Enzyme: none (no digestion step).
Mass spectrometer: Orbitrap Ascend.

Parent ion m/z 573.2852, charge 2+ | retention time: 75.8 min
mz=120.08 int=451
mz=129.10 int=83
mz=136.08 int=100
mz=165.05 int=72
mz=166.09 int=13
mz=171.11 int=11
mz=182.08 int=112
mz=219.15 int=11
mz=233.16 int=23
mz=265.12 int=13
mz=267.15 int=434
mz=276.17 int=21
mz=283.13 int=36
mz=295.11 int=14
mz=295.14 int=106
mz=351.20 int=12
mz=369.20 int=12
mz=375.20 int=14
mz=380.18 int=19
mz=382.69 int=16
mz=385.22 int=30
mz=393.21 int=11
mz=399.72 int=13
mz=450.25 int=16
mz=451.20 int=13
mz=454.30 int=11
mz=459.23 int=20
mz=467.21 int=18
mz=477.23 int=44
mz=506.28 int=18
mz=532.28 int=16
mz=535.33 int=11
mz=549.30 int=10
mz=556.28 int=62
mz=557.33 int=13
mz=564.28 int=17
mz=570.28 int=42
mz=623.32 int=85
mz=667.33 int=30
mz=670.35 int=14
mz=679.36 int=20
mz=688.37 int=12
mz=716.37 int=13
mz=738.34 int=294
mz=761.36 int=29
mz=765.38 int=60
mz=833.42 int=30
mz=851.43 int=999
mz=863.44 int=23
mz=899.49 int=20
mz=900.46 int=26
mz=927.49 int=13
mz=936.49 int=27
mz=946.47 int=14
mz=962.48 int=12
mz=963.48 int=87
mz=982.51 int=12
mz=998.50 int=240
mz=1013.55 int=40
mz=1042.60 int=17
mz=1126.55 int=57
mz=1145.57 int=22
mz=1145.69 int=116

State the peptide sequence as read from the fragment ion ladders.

Taking the precursor at m/z 573.2852 with its charge of 2+, we get a neutral mass of 1144.556 Da.

From the C-terminus, the y series, with water plus one proton (19.018) as its origin:
y1 182.08: +163.06 = Y
y2 283.13: +101.05 = T
y4 467.21: +184.08 = a gap that fits P + S (order open)
y5 623.32: +156.11 = R
y6 738.34: +115.02 = D
y7 851.43: +113.09 = L/I
y8 998.50: +147.07 = F
From the final y ion to the full peptide (MH+): 147.06 = F

b-ion series, N-terminus onward, starting at 1.007 (a proton):
b2 295.14: +294.13 = possibly F + F
b(n) 679.36: +384.22 = a gap of unknown composition
b(n) 863.44: +184.08 = a gap that fits P + S (order open)
Between the last b ion and the whole peptide (MH+ - H2O): 264.11 = a gap that fits T + Y (order open)

Combined: FFLDR(184.08 Da)TY. These steps give only the mass of each gap. L = Leu or Ile.

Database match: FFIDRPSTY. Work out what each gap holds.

184.08 Da is PS, whose residues add up to 184.085.
The whole peptide comes to 1144.555 Da, against 1144.556 measured.

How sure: 0.99
Ions assigned: 120.08: immonium F | 136.08: immonium Y | 182.08: y_1 | 265.12: y_2-H2O | 267.15: a_2 | 283.13: y_2 | 295.14: b_2 | 385.22: int(IDR) | 467.21: y_4 | 564.28: p-H2O++ | 623.32: y_5 | 679.36: b_5 | 738.34: y_6 | 833.42: y_7-H2O | 851.43: y_7 | 863.44: b_7 | 946.47: b_8-H2O | 998.50: y_8 | 1145.57: p
Likely co-fragmented peptide: FKFM(ox)PPPTY, charge 2, m/z 572.28; its peaks: 276.17: b_2 | 380.18: y_3 | 477.23: y_4 | 570.28: b_4 | 667.33: b_5 | 962.48: b_8